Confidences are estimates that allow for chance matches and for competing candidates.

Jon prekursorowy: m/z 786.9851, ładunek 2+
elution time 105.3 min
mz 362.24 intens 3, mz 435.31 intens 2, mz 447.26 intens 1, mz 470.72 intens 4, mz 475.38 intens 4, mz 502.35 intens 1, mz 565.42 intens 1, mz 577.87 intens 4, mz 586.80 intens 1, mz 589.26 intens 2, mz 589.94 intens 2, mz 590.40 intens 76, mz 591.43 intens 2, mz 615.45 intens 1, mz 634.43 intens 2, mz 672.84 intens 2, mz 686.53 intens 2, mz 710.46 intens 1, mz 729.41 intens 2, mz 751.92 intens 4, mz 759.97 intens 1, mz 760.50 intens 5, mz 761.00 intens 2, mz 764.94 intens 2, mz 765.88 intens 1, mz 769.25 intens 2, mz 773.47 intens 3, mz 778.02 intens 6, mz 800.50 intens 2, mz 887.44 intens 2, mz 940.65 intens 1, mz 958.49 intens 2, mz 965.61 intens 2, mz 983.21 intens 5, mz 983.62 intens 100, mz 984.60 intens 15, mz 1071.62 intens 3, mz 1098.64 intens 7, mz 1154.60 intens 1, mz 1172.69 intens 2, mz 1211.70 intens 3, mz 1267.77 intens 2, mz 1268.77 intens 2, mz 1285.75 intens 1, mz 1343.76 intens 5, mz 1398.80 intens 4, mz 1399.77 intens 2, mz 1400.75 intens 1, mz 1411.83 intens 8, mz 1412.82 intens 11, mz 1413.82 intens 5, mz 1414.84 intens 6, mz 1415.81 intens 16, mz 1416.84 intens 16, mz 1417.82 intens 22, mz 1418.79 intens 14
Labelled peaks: 502.35 = y4 | 615.45 = y5 +L | 773.47 = y7 +SA | 983.62 = y9 +PL | 1098.64 = y10 +D | 1211.70 = y11 +L | 362.24 = b1 +(+304.21)-G | 475.38 = b2 +L | 590.40 = b3 +D | 800.50 = b5 +PL | 958.49 = b7 +SA | 1071.62 = b8 +L | 1172.69 = b9 +T | 1285.75 = b10 +L | 1398.80 = b11 +L | 1267.77 = b10-H2O | 1268.77 = b10-NH3 | 778.02 = precursor-H2O^2+ | 591.43 = b3 isotope | 984.60 = y9 isotope | 1399.77 = b11 isotope
Best candidate: (+304.21)-GLDPLSALTLLR (confidence 99%)
Mods: a TMTpro tag on the N-terminus; Theoretical neutral mass: 1571.9571 Da; Backbone bonds with an ion: 9 of 11; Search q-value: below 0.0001; From protein: Branched-chain alpha-keto acid dehydrogenase, E1 component, alpha subunit (KY5_4120, A0A291QC40); Species: Streptomyces formicae; Precursor neutral mass: 1571.956 Da

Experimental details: The sample material stems from Streptomyces formicae. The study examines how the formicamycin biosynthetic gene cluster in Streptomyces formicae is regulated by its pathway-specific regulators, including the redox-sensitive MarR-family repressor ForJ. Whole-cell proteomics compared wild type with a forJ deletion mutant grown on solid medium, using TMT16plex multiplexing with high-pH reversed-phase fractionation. Experimental condition: material: whole-cell biomass; medium: SFM agar; time: 5 days growth. Enzyme used for proteolysis: trypsin. Recorded with CID fragmentation (instrument: Orbitrap Eclipse). Expect fragment mass errors of up to 0.5 m/z.